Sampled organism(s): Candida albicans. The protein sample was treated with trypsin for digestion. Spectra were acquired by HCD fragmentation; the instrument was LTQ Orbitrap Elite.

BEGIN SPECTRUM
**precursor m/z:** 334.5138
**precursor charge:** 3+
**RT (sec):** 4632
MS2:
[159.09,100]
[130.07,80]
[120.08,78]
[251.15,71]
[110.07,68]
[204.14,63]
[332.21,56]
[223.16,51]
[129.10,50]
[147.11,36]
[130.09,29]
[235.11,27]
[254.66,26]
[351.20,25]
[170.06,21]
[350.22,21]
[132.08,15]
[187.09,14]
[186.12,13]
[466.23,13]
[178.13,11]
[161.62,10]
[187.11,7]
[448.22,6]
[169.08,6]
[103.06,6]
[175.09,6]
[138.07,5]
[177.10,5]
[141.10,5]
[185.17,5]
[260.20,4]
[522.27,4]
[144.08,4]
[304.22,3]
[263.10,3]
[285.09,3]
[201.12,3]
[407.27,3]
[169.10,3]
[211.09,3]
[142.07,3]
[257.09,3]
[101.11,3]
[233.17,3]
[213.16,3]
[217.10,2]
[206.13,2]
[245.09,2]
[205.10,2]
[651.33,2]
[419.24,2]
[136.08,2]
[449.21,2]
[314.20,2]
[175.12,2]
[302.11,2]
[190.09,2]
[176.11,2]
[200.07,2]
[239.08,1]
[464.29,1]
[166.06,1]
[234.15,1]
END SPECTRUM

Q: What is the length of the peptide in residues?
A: The peptide is 8 residues long.

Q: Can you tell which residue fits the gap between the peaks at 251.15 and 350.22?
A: That is a gap of 99.07, so it matches valine (V) (residue mass 99.07).

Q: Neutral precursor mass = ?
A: Computed: 1000.520 Da. Method: (m/z − 1.00728) × 3.

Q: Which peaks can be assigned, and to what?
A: y1 = 147.11; y2 = 204.14; y3 = 351.20; y3++ = 176.11; y4 = 466.23; b2 = 251.15; b3 = 350.22; b5 = 651.33; y1-H2O = 129.10; y1-NH3 = 130.09; y2-H2O = 186.12; y2-NH3 = 187.11; y4-H2O = 448.22; b3-H2O = 332.21; a2 = 223.16; internal FG-CO = 177.10; internal LV-CO = 185.17; internal FG = 205.10; internal LV = 213.16; internal DF-CO = 235.11; internal DF = 263.10; internal WD = 302.11; imm K = 101.11; imm H = 110.07; imm F = 120.08; imm W = 159.09

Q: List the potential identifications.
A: HLVWDFGK (prob. 0.99)

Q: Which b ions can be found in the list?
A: b2, b3 and b5.